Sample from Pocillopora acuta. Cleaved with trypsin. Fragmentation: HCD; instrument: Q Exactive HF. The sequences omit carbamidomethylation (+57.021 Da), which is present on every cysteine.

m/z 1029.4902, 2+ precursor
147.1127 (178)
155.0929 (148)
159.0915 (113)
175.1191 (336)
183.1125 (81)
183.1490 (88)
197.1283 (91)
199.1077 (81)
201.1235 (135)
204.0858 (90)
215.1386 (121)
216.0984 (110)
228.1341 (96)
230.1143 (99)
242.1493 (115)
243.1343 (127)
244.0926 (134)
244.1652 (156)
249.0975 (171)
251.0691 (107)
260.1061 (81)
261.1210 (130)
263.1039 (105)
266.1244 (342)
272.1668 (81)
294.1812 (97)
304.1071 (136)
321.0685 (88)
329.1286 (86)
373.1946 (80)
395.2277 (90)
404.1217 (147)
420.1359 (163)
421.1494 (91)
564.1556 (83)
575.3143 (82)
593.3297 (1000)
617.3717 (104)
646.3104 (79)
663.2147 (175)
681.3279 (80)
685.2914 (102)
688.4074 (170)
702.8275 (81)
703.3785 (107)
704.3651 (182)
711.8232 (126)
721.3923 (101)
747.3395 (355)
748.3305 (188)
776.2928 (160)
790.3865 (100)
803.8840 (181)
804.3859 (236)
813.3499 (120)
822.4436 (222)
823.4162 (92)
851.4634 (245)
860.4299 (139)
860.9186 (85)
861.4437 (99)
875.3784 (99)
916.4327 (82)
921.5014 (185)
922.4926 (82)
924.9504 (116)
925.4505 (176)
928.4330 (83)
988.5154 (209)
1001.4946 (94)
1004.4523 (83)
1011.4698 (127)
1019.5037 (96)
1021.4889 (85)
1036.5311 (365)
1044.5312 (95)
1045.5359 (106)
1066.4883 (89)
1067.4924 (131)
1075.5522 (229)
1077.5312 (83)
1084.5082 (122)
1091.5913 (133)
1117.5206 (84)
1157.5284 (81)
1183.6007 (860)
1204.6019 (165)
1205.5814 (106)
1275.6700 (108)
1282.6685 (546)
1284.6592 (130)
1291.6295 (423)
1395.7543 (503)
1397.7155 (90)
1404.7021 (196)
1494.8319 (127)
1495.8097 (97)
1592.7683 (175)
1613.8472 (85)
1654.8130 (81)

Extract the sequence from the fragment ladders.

The 2+ precursor ion, m/z 1029.4902, has neutral mass 2056.966 Da.

The y series goes from the C-terminus, and its starting value is water plus a proton (19.018):
y1 147.1127: +128.0949 = K
y2 294.1812: +147.0685 = F
y3 395.2277: +101.0465 = T
y5 593.3297: +198.1020 = maybe P + T; order not shown
y6 721.3923: +128.0626 = Q
y7 822.4436: +101.0513 = T
y8 921.5014: +99.0578 = V
y9 1036.5311: +115.0297 = D
y10 1183.6007: +147.0696 = F
y11 1282.6685: +99.0678 = V
y12 1395.7543: +113.0858 = L/I
y13 1494.8319: +99.0776 = V
Intact peptide (MH+) less the final y ion: 563.14 = a gap, not read here

In the b series, reading runs from the N-terminus and begins at a proton (1.007):
b ion 244.0926: +243.0853 = maybe D + Q, or E + N, or G + W; order not shown
b ion 404.1217: +160.0291 = C(+57.02)
b ion 564.1556: +160.0339 = C(+57.02)
b ion 663.2147: +99.0591 = V
b ion 776.2928: +113.0781 = L/I
b ion 875.3784: +99.0856 = V

The steps fix [243.0853 Da]CCVLVFDVTQ[198.1020 Da]TFK, where a mass stands for residues that they leave open. Each L may be isoleucine.

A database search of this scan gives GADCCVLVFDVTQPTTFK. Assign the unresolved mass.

243.0853 = GAD (calculated 243.086)
198.1020 = PT (calculated 198.100)
The peptide's calculated mass is 2056.960 Da.

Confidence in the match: 99%
What each peak is: y5 at 593.3297; y10 at 1183.6007; y11 at 1282.6685; y12 at 1395.7543; y9 at 1036.5311; y7 at 822.4436; y8 at 921.5014; y6-NH3 at 704.3651; y1 at 147.1127; b6 at 663.2147; int(CCV) at 420.1359; b7 at 776.2928; b4 at 404.1217; b3 at 244.0926; y13 at 1494.8319; a3 at 216.0984; y6-H2O at 703.3785; y6 at 721.3923; b8 at 875.3784; y2 at 294.1812; y9-NH3 at 1019.5037; y3 at 395.2277; b5 at 564.1556; y5-H2O at 575.3143